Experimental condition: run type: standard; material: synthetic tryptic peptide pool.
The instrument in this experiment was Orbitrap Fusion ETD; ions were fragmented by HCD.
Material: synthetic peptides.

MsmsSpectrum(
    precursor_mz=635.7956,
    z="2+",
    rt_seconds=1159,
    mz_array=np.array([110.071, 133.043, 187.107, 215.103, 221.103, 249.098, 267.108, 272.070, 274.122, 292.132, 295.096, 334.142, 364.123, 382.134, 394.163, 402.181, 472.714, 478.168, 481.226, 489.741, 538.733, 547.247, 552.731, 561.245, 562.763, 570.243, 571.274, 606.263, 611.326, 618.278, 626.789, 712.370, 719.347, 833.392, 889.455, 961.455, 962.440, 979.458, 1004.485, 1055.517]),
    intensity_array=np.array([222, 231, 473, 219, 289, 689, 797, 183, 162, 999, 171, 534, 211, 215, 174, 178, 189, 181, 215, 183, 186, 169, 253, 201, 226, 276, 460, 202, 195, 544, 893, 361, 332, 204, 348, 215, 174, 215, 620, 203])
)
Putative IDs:
* EHDNKLNQC(cam)L (confident)
Mods: carbamidomethylation on C9 | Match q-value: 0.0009 | Precursor neutral mass: 1269.577 Da | Termini: one end was not made by the enzyme | Residues the ladder does not order: N4-Q8
Peak identities: 110.071 = imm. H; 133.043 = imm. C(cam); 249.098 = b2-H2O; 267.108 = b2; 274.122 = y2-H2O; 292.132 = y2; 364.123 = b3-H2O; 382.134 = b3; 402.181 = y3-H2O; 478.168 = b4-H2O; 481.226 = b8-H2O²⁺; 561.245 = b9-H2O²⁺; 562.763 = y9-NH3²⁺; 570.243 = b9²⁺; 571.274 = y9²⁺; 606.263 = b5-H2O; 626.789 = precursor-H2O²⁺; 719.347 = b6-H2O; 833.392 = b7-H2O; 889.455 = y7; 961.455 = b8-H2O; 962.440 = b8-NH3; 979.458 = b8; 1004.485 = y8